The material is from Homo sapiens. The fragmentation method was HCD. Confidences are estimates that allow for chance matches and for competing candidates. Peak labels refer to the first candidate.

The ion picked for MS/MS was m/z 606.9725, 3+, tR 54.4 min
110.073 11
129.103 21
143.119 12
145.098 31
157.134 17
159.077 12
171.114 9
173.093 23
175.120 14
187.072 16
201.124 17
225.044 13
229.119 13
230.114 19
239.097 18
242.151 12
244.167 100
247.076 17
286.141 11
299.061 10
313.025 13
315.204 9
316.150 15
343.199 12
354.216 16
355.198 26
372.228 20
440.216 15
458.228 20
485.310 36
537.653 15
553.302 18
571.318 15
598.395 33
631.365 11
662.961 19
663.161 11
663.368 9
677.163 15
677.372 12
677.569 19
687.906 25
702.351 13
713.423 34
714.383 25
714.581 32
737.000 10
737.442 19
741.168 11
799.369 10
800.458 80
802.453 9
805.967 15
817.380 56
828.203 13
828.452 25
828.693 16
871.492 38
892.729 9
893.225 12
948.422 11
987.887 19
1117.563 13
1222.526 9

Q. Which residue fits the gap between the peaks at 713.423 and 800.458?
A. The residue mass of serine (S) is 87.032, which matches the gap of 87.035.

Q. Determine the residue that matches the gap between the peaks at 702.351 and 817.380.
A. Gap of 115.029 observed, consistent with residue mass 115.027 for aspartate (D).

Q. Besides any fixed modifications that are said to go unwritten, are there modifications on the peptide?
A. The answer is no.

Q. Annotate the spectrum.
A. y2 244.167, y3 372.228, y4 485.310, y5 598.395, y6 713.423, y7 800.458, y8 871.492, y10 1117.563, b2 173.093, b3 230.114, b4 343.199, b5 458.228, b7 702.351, b8 817.380, b9 948.422, y1-H2O 129.103, y3-H2O 354.216, y3-NH3 355.198, b5-H2O 440.216, b6-H2O 553.302, b8-H2O 799.369, a2 145.098, a4 315.204, int GI-CO 143.119, int AS 159.077, int GI 171.114, int ID-CO 201.124, int ID 229.119, int LQ 242.151, int MD 247.076, int GID 286.141, int SDI 316.150

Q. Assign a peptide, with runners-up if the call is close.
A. {"TAGIDLMDMASDILQPK": "secure, 99%"}

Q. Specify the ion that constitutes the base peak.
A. m/z 244.167 is assigned as y2, that is, the last 2 residues (PK), charge 1+.

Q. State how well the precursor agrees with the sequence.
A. The theoretical value, m/z 606.9707, yields a relative error of +2.9 ppm.